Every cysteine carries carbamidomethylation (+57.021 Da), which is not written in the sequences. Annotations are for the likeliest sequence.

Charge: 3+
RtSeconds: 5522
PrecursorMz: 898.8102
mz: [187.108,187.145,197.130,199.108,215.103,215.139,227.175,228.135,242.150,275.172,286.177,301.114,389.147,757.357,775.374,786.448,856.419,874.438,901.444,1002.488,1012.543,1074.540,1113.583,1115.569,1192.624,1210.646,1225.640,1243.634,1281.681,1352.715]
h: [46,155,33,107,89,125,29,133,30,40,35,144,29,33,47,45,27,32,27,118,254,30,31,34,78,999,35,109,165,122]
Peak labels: 786.45: y7; 1012.54: y9 +PE; 1113.58: y10 +T; 1210.65: y11 +P; 1281.68: y12 +A; 1352.72: y13 +A; 215.14: b2 +TL; 286.18: b3 +A; 775.37: b7; 874.44: b8 +V; 1002.49: b9 +Q; 1115.57: b10 +L; 1243.63: b12 +AG; 1192.62: y11-18; 197.13: b2-18; 757.36: b7-18; 856.42: b8-18; 1225.64: b12-18; 187.15: a2; 199.11: PT internal; 228.14: VQ internal; 242.15: QL internal; 301.11: ENG internal; 389.15: CEV internal
Suggested sequence: TLATCEVVQLAGVAAPTPENGVEVIR, probability 0.99
Monoisotopic mass: 2693.4058 Da
Intensity explained: 92%
Backbone bonds with an ion: 13 of 25
Order taken from the database: T1-L2, T4-V7, A11-G12, P18-E19, N20-R26

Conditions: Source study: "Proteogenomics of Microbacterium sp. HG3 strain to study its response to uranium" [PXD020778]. The sample analysed here came from Microbacterium sp. Conditions of this sample: strain: HG3. Proteins were digested with trypsin. Instrument: Q Exactive HF.